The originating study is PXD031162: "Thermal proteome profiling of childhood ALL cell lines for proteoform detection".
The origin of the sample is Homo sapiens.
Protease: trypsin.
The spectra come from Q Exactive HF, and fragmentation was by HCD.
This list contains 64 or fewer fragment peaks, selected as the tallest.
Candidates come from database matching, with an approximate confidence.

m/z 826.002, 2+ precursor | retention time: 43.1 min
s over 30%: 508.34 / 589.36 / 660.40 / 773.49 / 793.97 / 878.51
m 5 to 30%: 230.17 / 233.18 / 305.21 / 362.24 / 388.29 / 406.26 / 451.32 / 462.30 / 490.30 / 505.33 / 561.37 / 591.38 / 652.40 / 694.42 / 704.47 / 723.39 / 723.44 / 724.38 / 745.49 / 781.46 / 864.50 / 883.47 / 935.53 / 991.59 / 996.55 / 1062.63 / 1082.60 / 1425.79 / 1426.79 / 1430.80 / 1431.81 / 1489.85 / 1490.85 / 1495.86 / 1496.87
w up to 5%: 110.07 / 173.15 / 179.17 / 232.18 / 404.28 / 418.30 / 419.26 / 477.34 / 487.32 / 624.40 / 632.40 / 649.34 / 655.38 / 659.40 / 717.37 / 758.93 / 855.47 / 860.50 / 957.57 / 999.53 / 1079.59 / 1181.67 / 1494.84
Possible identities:
- [+304.2071]-GGAVAIPSWGK[+304.2071]	fairly high, 90%
Monoisotopic mass: 1649.9750 Da
Share of listed intensity explained: 55%
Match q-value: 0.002
Order not shown by the fragments: none
Labelled peaks: 305.21 whole tag; 362.24 b1; 419.26 b2; 451.32 y1; 462.30 a3; 490.30 b3; 508.34 y2; 561.37 a4; 589.36 b4; 632.40 a5; 660.40 b5; 694.42 y3; 745.49 a6; 773.49 b6; 781.46 y4; 860.50 y5-H2O; 878.51 y5; 957.57 b8; 991.59 y6; 1062.63 y7